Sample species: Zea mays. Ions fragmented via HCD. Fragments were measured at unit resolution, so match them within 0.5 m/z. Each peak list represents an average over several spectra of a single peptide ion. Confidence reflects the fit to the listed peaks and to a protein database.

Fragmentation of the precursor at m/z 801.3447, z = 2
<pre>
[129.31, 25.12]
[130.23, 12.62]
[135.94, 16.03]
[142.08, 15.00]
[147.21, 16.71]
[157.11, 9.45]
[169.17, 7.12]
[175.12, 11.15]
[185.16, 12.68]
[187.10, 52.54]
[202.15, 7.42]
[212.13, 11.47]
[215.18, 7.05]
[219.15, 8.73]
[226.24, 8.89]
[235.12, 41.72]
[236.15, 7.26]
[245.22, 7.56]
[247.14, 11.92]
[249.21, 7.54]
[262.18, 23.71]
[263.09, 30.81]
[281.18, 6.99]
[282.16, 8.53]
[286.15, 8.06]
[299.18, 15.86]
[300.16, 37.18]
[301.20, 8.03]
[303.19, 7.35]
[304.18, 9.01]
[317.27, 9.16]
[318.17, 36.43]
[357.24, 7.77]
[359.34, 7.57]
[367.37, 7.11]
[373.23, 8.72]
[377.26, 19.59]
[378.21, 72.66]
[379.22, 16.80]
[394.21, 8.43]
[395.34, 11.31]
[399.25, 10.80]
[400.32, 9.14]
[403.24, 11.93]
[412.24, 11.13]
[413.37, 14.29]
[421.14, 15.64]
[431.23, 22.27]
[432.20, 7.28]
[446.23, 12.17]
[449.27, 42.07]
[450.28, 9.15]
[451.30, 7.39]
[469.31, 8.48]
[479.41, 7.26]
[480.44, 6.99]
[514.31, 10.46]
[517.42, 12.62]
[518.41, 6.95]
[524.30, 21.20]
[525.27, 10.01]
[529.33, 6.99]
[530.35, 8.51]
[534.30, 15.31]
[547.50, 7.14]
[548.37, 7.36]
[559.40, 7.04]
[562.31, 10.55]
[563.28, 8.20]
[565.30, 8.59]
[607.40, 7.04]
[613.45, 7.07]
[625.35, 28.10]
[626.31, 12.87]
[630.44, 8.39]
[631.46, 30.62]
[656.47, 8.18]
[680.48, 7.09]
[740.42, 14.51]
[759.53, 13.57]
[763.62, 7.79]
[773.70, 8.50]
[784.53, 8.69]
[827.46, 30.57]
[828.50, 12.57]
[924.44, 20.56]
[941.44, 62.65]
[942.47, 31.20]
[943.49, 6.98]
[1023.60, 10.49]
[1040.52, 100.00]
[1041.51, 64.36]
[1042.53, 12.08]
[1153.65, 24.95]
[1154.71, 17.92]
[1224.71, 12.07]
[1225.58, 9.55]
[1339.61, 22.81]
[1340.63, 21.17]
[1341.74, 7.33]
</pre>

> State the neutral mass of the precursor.
1600.675 Da, where the mass equals 2 times (m/z − 1.00728).

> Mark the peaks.
147.21 (y1 +K); 262.18 (y2 +D); 377.26 (y3 +D); 524.30 (y4 +F); 625.35 (y5 +T); 740.42 (y6 +D); 827.46 (y7 +S); 941.44 (y8 +N); 1040.52 (y9 +V); 1153.65 (y10 +I); 1224.71 (y11 +A); 1339.61 (y12 +D); 263.09 (b2 +MM); 378.21 (b3 +D); 449.27 (b4 +A); 562.31 (b5 +I); 359.34 (y3-H2O); 607.40 (y5-H2O); 924.44 (y8-NH3); 431.23 (b4-H2O); 235.12 (a2); 421.14 (a4); 534.30 (a5); 379.22 (b3 isotope); 450.28 (b4 isotope); 525.27 (y4 isotope); 626.31 (y5 isotope); 828.50 (y7 isotope); 942.47 (y8 isotope); 1041.51 (y9 isotope); 1154.71 (y10 isotope)

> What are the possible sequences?
MMDAIVNSDTFDDK, probability 99%

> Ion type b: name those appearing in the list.
b2, b3, b4 and b5.

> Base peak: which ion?
m/z: 1040.52 | Ion: y9 | Description: the last 9 residues (VNSDTFDDK), charge 1+